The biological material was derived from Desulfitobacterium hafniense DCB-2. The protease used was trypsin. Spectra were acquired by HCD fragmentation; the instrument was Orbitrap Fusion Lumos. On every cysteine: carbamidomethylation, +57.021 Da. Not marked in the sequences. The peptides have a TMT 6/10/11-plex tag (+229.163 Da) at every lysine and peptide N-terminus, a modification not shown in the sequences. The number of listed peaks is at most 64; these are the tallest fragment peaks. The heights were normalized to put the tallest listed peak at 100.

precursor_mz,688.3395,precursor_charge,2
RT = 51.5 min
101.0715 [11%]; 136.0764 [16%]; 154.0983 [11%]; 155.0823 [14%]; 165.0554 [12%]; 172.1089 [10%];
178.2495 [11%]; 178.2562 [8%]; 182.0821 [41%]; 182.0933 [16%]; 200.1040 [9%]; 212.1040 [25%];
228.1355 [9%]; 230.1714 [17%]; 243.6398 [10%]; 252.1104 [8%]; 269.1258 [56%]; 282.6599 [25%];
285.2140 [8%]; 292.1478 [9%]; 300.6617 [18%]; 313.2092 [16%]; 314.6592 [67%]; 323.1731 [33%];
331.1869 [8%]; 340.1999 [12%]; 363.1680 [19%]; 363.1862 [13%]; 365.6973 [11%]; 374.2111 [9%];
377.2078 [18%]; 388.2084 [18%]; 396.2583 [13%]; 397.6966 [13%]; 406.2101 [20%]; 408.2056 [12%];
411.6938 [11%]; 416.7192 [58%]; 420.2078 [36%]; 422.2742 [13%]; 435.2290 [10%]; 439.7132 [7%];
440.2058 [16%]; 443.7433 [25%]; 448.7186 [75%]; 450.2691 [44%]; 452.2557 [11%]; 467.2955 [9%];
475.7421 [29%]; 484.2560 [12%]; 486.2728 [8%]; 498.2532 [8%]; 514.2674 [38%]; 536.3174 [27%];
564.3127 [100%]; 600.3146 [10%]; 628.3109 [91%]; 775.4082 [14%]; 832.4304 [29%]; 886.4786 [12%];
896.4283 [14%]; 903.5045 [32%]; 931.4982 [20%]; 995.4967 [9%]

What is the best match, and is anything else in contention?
{"M(+15.99)HNPNGVQAY": "99%"}

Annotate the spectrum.
182.0821	y1
377.2078	b1
514.2674	b2
628.3109	b3
420.2078	b5^2
896.4283	b6
448.7186	b6^2
995.4967	b7
498.2532	b7^2
363.1680	y3-H2O
450.2691	b2-CH4SO
564.3127	b3-CH4SO
775.4082	b5-CH4SO
411.6938	b5-NH3^2
832.4304	b6-CH4SO
439.7132	b6-H2O^2
440.2058	b6-NH3^2
931.4982	b7-CH4SO
486.2728	a2
600.3146	a3
269.1258	internal PNG
101.0715	imm. Q
136.0764	imm. Y
230.1714	whole tag

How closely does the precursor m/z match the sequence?
Theoretical m/z = 688.3349, thus error = +6.6 ppm.

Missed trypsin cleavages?
Zero.